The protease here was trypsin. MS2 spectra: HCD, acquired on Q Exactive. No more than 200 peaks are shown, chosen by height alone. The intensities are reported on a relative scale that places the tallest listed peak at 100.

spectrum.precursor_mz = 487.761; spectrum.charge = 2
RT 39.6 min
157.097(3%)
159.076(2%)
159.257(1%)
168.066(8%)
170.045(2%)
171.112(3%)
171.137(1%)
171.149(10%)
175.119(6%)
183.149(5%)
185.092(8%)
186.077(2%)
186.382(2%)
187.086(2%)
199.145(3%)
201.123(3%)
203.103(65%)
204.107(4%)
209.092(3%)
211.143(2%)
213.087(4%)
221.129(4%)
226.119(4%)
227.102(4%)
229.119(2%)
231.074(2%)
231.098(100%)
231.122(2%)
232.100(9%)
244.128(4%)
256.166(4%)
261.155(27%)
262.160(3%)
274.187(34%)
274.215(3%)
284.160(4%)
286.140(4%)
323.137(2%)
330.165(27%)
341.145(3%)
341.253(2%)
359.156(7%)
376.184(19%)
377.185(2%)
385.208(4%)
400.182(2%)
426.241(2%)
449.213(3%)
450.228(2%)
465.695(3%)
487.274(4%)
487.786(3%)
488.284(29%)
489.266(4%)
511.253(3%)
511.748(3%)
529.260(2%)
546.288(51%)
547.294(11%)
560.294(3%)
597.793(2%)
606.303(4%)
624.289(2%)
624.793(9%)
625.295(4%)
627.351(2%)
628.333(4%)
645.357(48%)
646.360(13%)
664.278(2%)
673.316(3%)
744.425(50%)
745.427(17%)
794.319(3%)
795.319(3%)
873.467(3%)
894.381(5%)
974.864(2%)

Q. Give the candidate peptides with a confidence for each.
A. {"TEVVGIDNK": "near certain, 99%"}

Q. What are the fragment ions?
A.
* 157.097 = int VG
* 171.112 = int GI
* 171.149 = int VV-CO
* 199.145 = int VV
* 201.123 = int EV-CO
* 203.103 = a2+
* 204.107 = a2+ isotope
* 213.087 = b2-H2O+
* 229.119 = int EV
* 231.098 = b2+
* 232.100 = b2+ isotope
* 244.128 = y2-NH3+
* 256.166 = int VVG
* 261.155 = y2+
* 262.160 = y2+ isotope
* 286.140 = int GID
* 330.165 = b3+
* 359.156 = y3-NH3+
* 376.184 = y3+
* 377.185 = y3+ isotope
* 385.208 = int EVVG
* 400.182 = int GIDN
* 529.260 = y5-NH3+
* 546.288 = y5+
* 547.294 = y5+ isotope
* 627.351 = y6-H2O+
* 628.333 = y6-NH3+
* 645.357 = y6+
* 646.360 = y6+ isotope
* 744.425 = y7+
* 745.427 = y7+ isotope
* 873.467 = y8+